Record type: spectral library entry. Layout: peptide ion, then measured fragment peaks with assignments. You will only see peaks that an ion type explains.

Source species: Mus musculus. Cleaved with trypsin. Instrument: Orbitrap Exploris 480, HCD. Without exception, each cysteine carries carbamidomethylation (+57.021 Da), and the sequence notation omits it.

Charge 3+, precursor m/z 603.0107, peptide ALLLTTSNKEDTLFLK
{120.081, 627} imm(F)
{129.102, 460} y1-H2O
{130.086, 223} y1-NH3
{147.113, 410} y1
{157.133, 999} a2
{185.128, 608} b2
{260.196, 232} y2
{298.212, 148} b3
{407.266, 139} y3
{597.820, 82} y10++
{621.396, 99} y5
{648.347, 143} y11++
{698.868, 261} y12++
{755.411, 200} y13++
{811.953, 128} y14++
{865.466, 156} y7
{993.559, 93} y8
{1194.641, 109} y10
{1295.673, 96} y11
{1396.725, 82} y12
Match confidence: very strong

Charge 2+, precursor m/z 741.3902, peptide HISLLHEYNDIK
{110.071, 878} imm(H)
{129.102, 475} y1-H2O
{130.086, 117} y1-NH3
{136.076, 91} imm(Y)
{147.113, 259} y1
{201.123, 45} internal IS
{223.155, 999} a2
{251.150, 559} b2
{260.197, 216} y2
{267.108, 49} internal HE
{320.170, 49} b3-H2O
{338.181, 71} b3
{393.138, 39} internal YND
{415.728, 82} b7++
{423.272, 46} a4
{433.256, 71} b4-H2O
{451.266, 148} b4
{489.271, 49} y4
{497.264, 45} b8++
{536.357, 53} a5
{564.351, 103} b5
{611.796, 249} b10++
{652.328, 107} y5
{701.409, 64} b6
{781.373, 100} y6
{830.452, 57} b7
{918.431, 161} y7
{1031.518, 92} y8
{1214.614, 64} y10-NH3
{1222.587, 141} b10
{1223.589, 202} b10 isotope
{1231.631, 342} y10
{1344.717, 59} y11
Match confidence: very strong